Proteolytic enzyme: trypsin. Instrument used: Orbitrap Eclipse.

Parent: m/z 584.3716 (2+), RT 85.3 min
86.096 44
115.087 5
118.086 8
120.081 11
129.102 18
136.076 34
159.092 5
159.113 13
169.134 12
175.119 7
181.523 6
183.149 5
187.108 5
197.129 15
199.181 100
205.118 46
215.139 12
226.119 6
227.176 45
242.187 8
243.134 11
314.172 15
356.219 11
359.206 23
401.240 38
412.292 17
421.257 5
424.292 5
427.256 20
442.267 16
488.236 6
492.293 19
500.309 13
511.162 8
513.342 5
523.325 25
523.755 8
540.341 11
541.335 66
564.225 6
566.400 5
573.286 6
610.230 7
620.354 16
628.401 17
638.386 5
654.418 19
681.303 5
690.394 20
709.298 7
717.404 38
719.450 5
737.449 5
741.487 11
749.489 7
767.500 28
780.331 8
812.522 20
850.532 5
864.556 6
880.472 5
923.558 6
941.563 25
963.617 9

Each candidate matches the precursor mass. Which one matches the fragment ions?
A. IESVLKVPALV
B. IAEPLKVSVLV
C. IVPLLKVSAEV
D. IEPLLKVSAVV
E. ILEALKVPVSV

Answer E: ILEALKVPVSV.

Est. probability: 99%
Identified fragments:
- 199.181: a2
- 205.118: y2
- 227.176: b2
- 86.096: immonium L/I
- 401.240: y4
- 767.500: b7
- 941.563: y9
- 427.256: b4
- 812.522: y8
- 628.401: y6
- 412.292: int. ALKV
- 442.267: int. EALK
- 314.172: int. LEA
- 197.129: int. VP
- 500.309: y5
- 215.139: int. LE-CO
- 169.134: int. VP-CO
- 741.487: y7
- 243.134: int. LE
- 356.219: b3
- 540.341: b5
- 963.617: b9
- 118.086: y1
- 242.187: int. LK
- 749.489: b7-H2O
- 864.556: b8
- 923.558: y9-H2O
- 187.108: y2-H2O
- 424.292: int. KVPV